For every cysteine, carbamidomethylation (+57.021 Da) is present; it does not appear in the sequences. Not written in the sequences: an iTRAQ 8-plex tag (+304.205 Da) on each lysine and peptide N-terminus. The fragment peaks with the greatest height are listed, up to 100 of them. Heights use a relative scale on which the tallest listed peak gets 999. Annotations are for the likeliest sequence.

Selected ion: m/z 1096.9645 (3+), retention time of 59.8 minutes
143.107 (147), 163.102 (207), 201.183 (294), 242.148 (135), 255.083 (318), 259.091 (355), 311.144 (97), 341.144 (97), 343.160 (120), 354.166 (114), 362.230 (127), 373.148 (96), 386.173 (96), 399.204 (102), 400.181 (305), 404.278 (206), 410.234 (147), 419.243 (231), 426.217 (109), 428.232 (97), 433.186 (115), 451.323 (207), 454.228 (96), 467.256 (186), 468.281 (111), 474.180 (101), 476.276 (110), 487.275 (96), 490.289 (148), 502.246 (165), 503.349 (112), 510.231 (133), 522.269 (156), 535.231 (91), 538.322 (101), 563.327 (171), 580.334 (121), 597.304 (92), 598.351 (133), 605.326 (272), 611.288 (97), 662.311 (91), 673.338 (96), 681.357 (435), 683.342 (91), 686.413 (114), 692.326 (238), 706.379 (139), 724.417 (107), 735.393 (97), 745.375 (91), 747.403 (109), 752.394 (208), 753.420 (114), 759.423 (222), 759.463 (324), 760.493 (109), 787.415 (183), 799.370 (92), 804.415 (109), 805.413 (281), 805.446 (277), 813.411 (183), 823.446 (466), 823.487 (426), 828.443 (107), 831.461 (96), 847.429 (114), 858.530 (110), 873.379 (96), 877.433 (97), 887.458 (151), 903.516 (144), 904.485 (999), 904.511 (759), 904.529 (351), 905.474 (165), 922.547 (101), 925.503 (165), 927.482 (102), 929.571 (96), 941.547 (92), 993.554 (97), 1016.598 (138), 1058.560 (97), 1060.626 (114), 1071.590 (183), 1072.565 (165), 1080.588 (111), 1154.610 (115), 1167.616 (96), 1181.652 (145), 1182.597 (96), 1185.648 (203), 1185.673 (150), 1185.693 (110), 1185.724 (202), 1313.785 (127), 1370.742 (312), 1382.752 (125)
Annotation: 451.323 -> y1 | 490.289 -> b2 | 598.351 -> y2 | 605.326 -> b3 | 759.463 -> y4-CH4SO | 787.415 -> b5-H2O | 805.446 -> b5 | 858.530 -> y5-CH4SO | 904.511 -> b6 | 922.547 -> y5 | 929.571 -> y6-CH4SO | 993.554 -> y6 | 1016.598 -> y7-CH4SO | 1080.588 -> y7 | 1181.652 -> y8 | 1185.673 -> b9 | 1370.742 -> b11
Possible identities:
1. NADSIVPAIQGVDALIILTSAVPQM[Oxidation]K (90%)
Bond coverage: 12 of 25
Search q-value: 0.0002
From protein: NAD(P)-binding domain-containing protein (Ahy_A04g019770, A0A445DGI7)
Neutral mass: 3287.872 Da

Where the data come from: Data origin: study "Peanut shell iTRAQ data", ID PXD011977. Organism: Arachis hypogaea. iTRAQ-labelled peptides pooled, fractionated by high-pH (pH 9.8) reversed-phase HPLC on a Prominence system, fractions analysed on a TripleTOF 5600. The sample: run type: fraction series; material: shell; extract: high-pH reversed-phase peptide fraction; itraq channels: mixed treatment conditions. Proteolysis: trypsin. For these measurements the instrument was TripleTOF 5600.